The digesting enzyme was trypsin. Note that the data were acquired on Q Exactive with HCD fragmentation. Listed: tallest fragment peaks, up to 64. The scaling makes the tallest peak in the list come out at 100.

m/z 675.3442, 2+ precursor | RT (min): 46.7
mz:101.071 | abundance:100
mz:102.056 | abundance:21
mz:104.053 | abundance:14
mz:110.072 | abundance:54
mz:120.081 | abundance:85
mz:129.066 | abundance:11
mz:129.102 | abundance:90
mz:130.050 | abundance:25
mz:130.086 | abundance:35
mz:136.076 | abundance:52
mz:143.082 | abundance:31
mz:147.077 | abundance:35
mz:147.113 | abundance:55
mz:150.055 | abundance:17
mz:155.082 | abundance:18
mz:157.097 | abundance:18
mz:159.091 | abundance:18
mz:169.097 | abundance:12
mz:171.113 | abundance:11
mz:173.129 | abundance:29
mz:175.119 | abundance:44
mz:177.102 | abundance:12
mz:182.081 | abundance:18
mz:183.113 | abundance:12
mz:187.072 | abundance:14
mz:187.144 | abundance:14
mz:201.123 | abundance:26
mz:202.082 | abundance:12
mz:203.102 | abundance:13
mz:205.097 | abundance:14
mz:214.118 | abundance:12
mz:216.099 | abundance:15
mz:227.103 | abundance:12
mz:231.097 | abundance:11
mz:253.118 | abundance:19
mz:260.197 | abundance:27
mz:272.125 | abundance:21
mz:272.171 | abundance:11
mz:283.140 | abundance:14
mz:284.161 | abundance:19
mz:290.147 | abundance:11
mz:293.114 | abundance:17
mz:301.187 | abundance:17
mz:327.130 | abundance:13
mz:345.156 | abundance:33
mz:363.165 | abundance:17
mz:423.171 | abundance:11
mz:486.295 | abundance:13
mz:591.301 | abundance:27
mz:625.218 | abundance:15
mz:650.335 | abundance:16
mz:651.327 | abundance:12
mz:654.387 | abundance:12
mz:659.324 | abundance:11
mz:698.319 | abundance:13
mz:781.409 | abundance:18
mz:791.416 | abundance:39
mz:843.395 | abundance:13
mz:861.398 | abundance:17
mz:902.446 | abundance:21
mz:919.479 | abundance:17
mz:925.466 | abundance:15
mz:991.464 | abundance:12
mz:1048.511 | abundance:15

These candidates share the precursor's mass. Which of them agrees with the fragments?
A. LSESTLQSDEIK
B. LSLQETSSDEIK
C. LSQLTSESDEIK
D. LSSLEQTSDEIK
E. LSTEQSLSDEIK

Choose E, LSTEQSLSDEIK.

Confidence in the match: 99%
Assigned peaks: 101.071: immonium Q, 129.102: y1-H2O, 147.113: y1, 791.416: y7, 130.086: y1-NH3, 173.129: a2, 260.197: y2, 591.301: y5, 201.123: b2, 902.446: y8-NH3, 102.056: immonium E, 284.161: b3-H2O, 919.479: y8, 1048.511: y9, 183.113: b2-H2O